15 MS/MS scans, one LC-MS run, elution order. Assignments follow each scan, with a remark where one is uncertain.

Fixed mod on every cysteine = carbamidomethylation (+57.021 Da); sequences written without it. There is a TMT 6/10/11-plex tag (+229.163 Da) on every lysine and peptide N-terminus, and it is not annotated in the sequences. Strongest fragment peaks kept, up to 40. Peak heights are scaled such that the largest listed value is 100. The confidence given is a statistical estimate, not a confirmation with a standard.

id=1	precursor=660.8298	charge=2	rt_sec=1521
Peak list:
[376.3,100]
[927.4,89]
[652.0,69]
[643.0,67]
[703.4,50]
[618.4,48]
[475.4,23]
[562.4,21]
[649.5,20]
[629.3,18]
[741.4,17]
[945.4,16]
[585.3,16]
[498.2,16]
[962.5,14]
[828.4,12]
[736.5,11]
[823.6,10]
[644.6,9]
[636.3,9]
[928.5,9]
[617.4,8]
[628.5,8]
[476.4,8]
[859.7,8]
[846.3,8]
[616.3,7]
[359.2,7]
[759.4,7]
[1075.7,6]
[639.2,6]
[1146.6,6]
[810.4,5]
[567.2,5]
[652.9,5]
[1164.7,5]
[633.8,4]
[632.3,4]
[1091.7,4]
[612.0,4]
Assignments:
616.3 → y5
703.4 → y6
618.4 → b4
1075.7 → b8
1146.6 → b9
475.4 → a3
945.4 → b7-NH3 or y9-NH3
962.5 → y9 or b7
652.0 → precursor-H2O++
Peptide: ESGN(+0.98)SQELAR (outside chance, 25%)

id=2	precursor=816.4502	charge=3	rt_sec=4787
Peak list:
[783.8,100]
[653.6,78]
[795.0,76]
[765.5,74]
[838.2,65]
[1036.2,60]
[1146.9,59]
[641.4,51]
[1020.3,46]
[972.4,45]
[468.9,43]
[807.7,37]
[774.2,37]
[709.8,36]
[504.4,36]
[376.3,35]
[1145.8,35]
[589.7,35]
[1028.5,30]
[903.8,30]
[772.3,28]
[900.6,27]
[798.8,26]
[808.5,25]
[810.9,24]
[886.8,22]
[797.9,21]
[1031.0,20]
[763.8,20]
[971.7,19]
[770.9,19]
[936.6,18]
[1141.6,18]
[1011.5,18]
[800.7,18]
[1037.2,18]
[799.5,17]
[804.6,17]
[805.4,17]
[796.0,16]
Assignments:
376.3 → y1
504.4 → y2
641.4 → y3
900.6 → y5
1028.5 → y6
1141.6 → y7
936.6 → b6
468.9 → b6++
589.7 → b8++
653.6 → b9++
709.8 → b10++
774.2 → b11++
838.2 → b12++
972.4 → b14++
1036.2 → b15++
Peptide: EQHLAQLQQLQQMHQK as its M+1 isotope (secure, 99%)
Matched intensity: 43%
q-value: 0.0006
Organism: Homo sapiens
Order not shown by the fragments: E1-Q6, L7-Q8

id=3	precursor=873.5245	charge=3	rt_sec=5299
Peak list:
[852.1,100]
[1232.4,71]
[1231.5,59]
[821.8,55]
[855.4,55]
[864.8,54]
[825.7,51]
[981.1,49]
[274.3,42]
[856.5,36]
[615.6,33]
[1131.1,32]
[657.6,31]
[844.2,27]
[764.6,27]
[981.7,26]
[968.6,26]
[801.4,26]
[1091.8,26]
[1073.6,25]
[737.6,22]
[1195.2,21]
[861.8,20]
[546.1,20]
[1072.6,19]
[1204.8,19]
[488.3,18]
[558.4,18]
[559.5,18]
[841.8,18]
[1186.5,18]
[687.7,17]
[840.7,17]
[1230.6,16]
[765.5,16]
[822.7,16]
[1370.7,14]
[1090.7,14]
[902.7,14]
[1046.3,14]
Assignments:
488.3 → y4++
1090.7 → y5
546.1 → y5++
825.7 → y8++
981.1 → y11++
687.7 → y12+++
1131.1 → y14++
558.4 → b3
657.6 → b4
968.6 → b7
764.6 → b10++
821.8 → b11++
1072.6 → y5-H2O
1073.6 → y5-NH3
Peptide: QSLVPVDKSDDELKK as its M+1 isotope (probable, 90%)
Matched intensity: 34%
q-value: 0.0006
Organism: Homo sapiens
Order not shown by the fragments: S2-L3, P5-D7, K8-D10, E12-K15

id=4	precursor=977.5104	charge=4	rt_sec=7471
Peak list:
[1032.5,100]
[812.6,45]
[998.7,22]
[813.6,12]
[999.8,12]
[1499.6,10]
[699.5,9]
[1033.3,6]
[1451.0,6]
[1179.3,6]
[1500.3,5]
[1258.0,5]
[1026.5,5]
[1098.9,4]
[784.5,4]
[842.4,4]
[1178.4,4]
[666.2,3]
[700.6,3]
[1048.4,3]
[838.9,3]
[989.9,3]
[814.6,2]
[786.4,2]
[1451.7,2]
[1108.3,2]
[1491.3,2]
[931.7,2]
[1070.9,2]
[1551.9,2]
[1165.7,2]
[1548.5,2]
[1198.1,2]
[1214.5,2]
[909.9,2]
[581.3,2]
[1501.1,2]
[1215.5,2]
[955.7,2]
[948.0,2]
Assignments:
998.7 → y12++
1098.9 → y14++
786.4 → y15+++
1258.0 → y17++
838.9 → y17+++
1499.6 → y21++
1032.5 → y22+++
699.5 → b5
812.6 → b6
1491.3 → b23++
784.5 → a6
700.6 → b5 iso1
813.6 → b6 iso1
Peptide: AIVDALPPPCESACTVPTDVDKWFHHQK as its M+1 isotope (uncertain, 50%); or AIVDALPPPCESACTVPTDVDKWFHHQ(+0.98)K (outside chance, 30%)
The extra dalton could be deamidation or an isotope peak.
Organism: Homo sapiens

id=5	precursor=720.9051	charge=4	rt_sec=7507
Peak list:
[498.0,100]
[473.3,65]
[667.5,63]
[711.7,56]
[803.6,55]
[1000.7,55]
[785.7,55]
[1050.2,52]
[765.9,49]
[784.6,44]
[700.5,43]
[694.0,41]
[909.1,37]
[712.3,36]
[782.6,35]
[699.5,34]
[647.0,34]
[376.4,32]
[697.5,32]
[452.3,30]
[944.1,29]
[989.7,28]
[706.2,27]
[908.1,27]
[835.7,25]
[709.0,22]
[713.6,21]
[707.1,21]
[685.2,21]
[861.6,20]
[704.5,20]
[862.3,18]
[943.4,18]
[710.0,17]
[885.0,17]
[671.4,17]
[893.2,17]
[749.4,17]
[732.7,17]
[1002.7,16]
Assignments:
376.4 → y1
473.3 → y2
782.6 → y5
647.0 → y9++
711.7 → y10++
835.7 → y18+++
1000.7 → b13++
1050.2 → b14++
667.5 → y4-H2O
Peptide: FVASKPLEEEEMEVPVLPK with a sodium ion in place of a proton (+21.982 Da); the site is not settled (probable, 90%)
Organism: Homo sapiens

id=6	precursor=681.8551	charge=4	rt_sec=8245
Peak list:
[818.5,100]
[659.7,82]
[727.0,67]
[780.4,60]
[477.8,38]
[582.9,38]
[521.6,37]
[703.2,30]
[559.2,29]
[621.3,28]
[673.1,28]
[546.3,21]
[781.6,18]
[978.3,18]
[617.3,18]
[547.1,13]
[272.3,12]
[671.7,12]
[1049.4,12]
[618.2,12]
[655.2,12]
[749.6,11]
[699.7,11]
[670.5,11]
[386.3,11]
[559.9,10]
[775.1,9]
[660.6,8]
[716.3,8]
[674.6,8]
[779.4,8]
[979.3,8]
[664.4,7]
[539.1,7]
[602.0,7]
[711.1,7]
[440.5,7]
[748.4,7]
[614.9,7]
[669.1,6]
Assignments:
272.3 → y2
546.3 → y4
617.3 → y5
748.4 → y6
978.3 → y8
1049.4 → y9
716.3 → b11++
477.8 → b11+++
521.6 → b12+++
559.2 → b13+++
582.9 → b14+++
621.3 → b15+++
727.0 → b18+++
818.5 → b20+++
749.6 → b5-NH3
386.3 → b1 or y3
659.7 → b10++ or b16+++
780.4 → y21+++ or b19+++
979.3 → y8 iso1
Peptide: RLGIPDSHIVLMLADDMACNPR as its M+1 isotope (secure, 99%)
Matched intensity: 72%
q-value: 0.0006
Organism: Homo sapiens
Order not shown by the fragments: R1-L11, C19-N20, P21-R22

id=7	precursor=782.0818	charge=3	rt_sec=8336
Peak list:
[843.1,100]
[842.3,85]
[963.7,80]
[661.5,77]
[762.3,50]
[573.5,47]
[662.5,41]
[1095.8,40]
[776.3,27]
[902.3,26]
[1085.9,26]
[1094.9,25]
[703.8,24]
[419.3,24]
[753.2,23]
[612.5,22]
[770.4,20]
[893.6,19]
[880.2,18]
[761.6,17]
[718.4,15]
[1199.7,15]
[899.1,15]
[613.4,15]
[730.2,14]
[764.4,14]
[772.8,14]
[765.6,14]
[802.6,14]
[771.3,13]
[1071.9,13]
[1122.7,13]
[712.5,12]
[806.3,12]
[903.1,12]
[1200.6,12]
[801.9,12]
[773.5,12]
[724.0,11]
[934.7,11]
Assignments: no ion series assigned
Peptide: not identified

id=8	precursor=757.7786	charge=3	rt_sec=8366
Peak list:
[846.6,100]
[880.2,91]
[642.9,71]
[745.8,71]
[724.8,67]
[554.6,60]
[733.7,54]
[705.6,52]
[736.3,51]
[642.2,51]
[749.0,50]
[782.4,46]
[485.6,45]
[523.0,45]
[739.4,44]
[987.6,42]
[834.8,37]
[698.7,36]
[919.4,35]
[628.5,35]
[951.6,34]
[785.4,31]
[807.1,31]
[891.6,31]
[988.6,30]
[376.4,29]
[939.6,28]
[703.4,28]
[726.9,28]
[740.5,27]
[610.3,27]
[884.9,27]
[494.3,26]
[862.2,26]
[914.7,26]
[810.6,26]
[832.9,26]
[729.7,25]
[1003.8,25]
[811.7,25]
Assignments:
376.4 → y1
987.6 → y7
494.3 → y7++
736.3 → y11++
834.8 → y13++
642.2 → b9++
891.6 → y14++ or b14++
988.6 → y7 iso1
Peptide: MQIPTLLQEPLSNSLK as its M+1 isotope (uncertain, 40%)

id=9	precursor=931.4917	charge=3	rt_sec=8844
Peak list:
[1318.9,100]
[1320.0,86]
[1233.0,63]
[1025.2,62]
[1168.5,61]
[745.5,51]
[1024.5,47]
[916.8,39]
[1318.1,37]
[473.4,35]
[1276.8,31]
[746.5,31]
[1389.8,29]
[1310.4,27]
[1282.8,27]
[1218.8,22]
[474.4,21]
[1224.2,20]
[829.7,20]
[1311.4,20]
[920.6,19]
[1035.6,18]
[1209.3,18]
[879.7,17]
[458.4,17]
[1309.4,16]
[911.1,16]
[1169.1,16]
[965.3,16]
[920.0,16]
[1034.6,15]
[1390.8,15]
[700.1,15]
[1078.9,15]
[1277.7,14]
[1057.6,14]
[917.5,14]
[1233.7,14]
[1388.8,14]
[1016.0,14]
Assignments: no ion series assigned
Peptide: no reliable match

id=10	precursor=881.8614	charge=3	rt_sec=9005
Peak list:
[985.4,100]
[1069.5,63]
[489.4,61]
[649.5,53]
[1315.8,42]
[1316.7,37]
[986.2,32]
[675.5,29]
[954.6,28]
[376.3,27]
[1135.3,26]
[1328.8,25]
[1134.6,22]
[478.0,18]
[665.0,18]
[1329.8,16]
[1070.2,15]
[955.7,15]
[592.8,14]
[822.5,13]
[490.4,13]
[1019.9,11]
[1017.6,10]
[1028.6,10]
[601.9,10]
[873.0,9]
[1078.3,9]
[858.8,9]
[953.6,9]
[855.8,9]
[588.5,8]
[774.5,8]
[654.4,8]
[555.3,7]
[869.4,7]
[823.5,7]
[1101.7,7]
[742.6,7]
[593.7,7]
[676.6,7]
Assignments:
376.3 → y1
489.4 → y2
588.5 → y3
675.5 → y4
774.5 → y5
1017.6 → y7
1328.8 → y10
665.0 → y10++
742.6 → b5
954.6 → b7
478.0 → b7++
601.9 → b9++
1315.8 → b10
985.4 → b16++
1028.6 → b17++
1078.3 → b18++
1134.6 → b19++
649.5 → b10-H2O++
1019.9 → b17-H2O++
1069.5 → b18-H2O++
490.4 → y2 iso1
676.6 → y4 iso1
955.7 → b7 iso1
1316.7 → b10 iso1
1329.8 → y10 iso1
Peptide: LN(+0.98)GQVLVFTLPLTDQVSVIK (probable, 90%); or LNGQ(+0.98)VLVFTLPLTDQVSVIK (outside chance, 10%)
Too few site-determining ions to place the modification firmly.
Matched intensity: 79%
Organism: Homo sapiens
Order not shown by the fragments: L1-V5, L6-V7, F8-T9, P11-T13, D14-Q15

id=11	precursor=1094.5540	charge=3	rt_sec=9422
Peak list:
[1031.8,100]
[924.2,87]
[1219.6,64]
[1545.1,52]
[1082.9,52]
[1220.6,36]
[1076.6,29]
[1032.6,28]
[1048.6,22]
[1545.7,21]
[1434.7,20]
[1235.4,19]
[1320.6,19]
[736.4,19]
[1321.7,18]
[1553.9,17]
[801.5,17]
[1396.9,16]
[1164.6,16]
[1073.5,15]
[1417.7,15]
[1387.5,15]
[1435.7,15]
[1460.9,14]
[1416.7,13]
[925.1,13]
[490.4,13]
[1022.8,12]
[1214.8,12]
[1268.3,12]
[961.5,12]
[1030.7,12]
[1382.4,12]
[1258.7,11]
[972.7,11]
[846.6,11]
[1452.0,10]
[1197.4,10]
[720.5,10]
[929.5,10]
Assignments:
720.5 → y6
1219.6 → y10
1320.6 → y11
1434.7 → y12
736.4 → b4
961.5 → b6
1048.6 → b7
1258.7 → b9
924.2 → b14++
1031.8 → b16++
1460.9 → b23++
1553.9 → b25++
1416.7 → y12-H2O
1417.7 → y12-NH3
929.5 → y16-H2O++
1022.8 → b16-H2O++
1545.1 → b25-H2O++
490.4 → b2 or y4
1220.6 → y10 iso1
1321.7 → y11 iso1
1435.7 → y12 iso1
Peptide: FLDMPQSPLFTLNLNTPESWMVESVR as its M+1 isotope (favoured, 80%); or FLDMPQSPLFTLN(+0.98)LNTPESWMVESVR (outside chance, 5%)
Organism: Homo sapiens

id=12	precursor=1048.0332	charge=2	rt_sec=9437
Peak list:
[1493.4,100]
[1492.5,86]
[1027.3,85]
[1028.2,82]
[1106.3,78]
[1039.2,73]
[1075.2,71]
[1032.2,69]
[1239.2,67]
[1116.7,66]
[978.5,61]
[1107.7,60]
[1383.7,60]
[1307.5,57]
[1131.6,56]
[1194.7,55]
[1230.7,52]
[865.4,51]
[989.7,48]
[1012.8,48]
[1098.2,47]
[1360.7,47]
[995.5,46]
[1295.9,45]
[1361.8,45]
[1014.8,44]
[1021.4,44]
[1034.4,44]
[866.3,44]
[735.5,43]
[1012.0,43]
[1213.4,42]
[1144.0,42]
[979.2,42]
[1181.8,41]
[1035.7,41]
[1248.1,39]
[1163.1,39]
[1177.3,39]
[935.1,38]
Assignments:
1116.7 → y10
1360.7 → y12
865.4 → b5
978.5 → b6
1361.8 → y12 iso1
Peptide: ELMMMLQASLQEIGDR as its M+1 isotope (uncertain, 40%)

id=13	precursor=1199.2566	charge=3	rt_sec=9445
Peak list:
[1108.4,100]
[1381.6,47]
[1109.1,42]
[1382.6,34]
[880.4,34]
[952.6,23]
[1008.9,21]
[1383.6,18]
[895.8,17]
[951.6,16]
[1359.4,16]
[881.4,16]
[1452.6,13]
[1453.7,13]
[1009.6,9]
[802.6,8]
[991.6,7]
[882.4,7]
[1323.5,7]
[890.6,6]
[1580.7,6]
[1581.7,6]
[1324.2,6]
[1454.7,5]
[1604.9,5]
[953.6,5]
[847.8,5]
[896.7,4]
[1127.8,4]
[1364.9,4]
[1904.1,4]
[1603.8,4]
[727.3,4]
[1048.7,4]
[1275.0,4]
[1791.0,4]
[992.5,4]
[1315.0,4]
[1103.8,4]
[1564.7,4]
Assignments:
880.4 → y7
1381.6 → y12
1452.6 → y13
1580.7 → y14
890.6 → b6
991.6 → b7
1048.7 → b8
1603.8 → b13
802.6 → b13++
1008.9 → b16++
1108.4 → b18++
1109.1 → y19-H2O++
1127.8 → b9-H2O
895.8 → b14++ or y16-NH3++
951.6 → y8 or b15++
881.4 → y7 iso1
992.5 → b7 iso1
1382.6 → y12 iso1
1453.7 → y13 iso1
1581.7 → y14 iso1
1604.9 → b13 iso1
Peptide: FSLEALTGPDTELWLIQAPADFAPECFN(+0.98)GR (favoured, 80%)

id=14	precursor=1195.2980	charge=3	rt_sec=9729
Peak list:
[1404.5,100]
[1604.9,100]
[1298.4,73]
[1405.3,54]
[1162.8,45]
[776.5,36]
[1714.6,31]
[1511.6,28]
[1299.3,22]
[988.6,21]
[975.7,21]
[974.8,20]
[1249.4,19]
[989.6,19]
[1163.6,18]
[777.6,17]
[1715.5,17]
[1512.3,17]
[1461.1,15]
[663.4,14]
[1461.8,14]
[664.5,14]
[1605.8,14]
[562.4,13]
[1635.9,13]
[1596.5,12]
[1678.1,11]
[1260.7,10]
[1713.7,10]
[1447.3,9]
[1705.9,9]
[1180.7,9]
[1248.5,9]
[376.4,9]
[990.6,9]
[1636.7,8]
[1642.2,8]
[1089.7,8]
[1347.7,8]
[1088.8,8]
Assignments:
376.4 → y1
1347.7 → y9
1162.8 → y17++
1248.5 → y19++
1298.4 → y20++
1404.5 → y22++
1461.1 → y23++
1642.2 → y26++
663.4 → b4
776.5 → b5
988.6 → b7
1088.8 → y7-NH3
562.4 → y3 or b3
1511.6 → y24++ or b24++
777.6 → b5 iso1
Peptide: ANFTLPDVGDFLDEVLFIELQ(+0.98)REEADK as its M+1 isotope (favoured, 75%); or ANFTLPDVGDFLDEVLFIELQREEADK as its M+2 isotope (outside chance, 10%)
The extra dalton could be deamidation or an isotope peak.
Organism: Homo sapiens

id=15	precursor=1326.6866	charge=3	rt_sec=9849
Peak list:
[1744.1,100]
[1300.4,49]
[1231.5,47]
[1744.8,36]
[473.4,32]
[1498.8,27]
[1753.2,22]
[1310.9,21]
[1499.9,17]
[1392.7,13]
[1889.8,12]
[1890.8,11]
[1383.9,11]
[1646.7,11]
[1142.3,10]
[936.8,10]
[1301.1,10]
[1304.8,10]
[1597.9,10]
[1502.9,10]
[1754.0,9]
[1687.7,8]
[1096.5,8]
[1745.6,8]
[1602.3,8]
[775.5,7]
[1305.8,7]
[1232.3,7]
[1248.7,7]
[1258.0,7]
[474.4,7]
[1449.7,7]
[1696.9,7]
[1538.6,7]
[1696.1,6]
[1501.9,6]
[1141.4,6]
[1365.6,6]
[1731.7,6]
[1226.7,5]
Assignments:
473.4 → y2
1383.9 → y12
1498.8 → y13
1597.9 → y14
1392.7 → b10
1889.8 → b14
1502.9 → b24++
1538.6 → b25++
1753.2 → b30++
1231.5 → b19-H2O++
1744.1 → b30-H2O++
1687.7 → b29-H2O++ or b29-NH3++
474.4 → y2 iso1
1499.9 → y13 iso1
1890.8 → b14 iso1
Peptide: TM(+15.99)IELSDNENPWTIFLETVDPELAASGATLPK as its M+1 isotope (uncertain, 60%)

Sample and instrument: This one is from Homo sapiens. The proteins were cleaved with trypsin. The instrument in this experiment was Orbitrap Fusion Lumos; ions were fragmented by CID. Expect fragment mass errors of up to 0.5 m/z.